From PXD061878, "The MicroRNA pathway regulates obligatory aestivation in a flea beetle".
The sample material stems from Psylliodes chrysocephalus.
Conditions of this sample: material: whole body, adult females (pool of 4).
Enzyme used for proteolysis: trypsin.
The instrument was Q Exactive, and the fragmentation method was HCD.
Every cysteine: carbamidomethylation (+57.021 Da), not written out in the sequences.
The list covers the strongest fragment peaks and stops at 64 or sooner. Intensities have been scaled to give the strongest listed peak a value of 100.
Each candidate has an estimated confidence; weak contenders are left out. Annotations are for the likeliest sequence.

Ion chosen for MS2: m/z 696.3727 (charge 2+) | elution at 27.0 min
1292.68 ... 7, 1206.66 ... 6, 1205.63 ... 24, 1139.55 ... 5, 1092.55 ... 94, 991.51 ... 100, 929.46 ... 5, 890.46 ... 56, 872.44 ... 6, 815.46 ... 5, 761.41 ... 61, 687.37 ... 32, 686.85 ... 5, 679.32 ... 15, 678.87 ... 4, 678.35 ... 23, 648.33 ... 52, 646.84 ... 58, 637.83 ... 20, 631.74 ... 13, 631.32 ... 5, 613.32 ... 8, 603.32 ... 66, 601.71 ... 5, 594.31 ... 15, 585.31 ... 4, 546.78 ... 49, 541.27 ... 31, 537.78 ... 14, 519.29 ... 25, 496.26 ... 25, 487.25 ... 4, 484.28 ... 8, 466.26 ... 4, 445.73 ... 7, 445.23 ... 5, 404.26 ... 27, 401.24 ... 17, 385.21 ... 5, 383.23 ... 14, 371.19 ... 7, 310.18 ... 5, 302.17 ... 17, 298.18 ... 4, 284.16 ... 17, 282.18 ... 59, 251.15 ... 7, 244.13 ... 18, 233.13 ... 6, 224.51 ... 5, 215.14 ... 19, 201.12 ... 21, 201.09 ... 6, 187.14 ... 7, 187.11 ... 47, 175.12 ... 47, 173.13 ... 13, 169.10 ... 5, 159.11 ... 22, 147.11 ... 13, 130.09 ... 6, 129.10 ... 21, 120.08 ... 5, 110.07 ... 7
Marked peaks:
175.12: y1 +R
404.26: y3 +TK
519.29: y4 +D
648.33: y5 +E
761.41: y6 +L
890.46: y7 +Q(deam)
445.73: y7++
991.51: y8 +T
496.26: y8++
1092.55: y9 +T
546.78: y9++
1205.63: y10 +L
603.32: y10++
1292.68: y11 +S
646.84: y11++
187.11: b2 +VS
401.24: b4 +LT
631.32: b6 +TQ(deam)
872.44: y7-H2O
487.25: y8-H2O++
537.78: y9-H2O++
594.31: y10-H2O++
637.83: y11-H2O++
169.10: b2-H2O
282.18: b3-H2O
383.23: b4-H2O
484.28: b5-H2O
613.32: b6-H2O
159.11: a2
687.37: precursor-H2O++
173.13: internal-SL-CO
187.14: internal-LT-CO
201.12: internal-SL
215.14: internal-LT
284.16: internal-SLT-H2O
302.17: internal-SLT
445.23: internal-LTTQ(deam)
Putative peptide: VSLTTQ(deam)LEDTKR
Conf.: secure
Modifications: deamidation on Q6 | Molecular formula: C58H102N16O23 | Theoretical neutral mass: 1390.7304 Da | Bond coverage: 10 of 11 | Order not fixed by the main ion series: T10-K11